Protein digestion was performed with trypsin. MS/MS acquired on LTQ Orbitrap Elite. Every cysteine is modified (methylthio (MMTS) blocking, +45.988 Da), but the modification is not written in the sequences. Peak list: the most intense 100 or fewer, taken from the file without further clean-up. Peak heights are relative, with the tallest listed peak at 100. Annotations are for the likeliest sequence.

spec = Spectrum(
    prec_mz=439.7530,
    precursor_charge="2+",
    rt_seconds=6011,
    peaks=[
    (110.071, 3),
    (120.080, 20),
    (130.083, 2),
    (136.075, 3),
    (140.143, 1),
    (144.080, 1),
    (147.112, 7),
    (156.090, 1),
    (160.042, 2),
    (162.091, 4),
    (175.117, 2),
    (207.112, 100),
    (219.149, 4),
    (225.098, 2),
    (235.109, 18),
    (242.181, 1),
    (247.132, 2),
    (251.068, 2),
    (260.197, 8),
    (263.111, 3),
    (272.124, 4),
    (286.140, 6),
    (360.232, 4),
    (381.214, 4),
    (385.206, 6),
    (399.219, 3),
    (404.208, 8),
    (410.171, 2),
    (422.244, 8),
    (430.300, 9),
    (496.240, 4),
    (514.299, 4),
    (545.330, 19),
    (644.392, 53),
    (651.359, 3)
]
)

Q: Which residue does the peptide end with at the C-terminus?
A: K, lysine.

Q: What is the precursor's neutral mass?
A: M = (m/z − 1.00728) × 2 = 877.491 Da.

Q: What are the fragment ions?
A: 147.112 y1 +K; 260.197 y2 +L; 430.300 y4 +GL; 545.330 y5 +D; 644.392 y6 +V; 235.109 b2 +SF; 207.112 a2; 272.124 internal VDG; 286.140 internal DGL; 385.206 internal VDGL; 120.080 imm. F

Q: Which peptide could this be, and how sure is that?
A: SFVDGLLK (confidence 95%)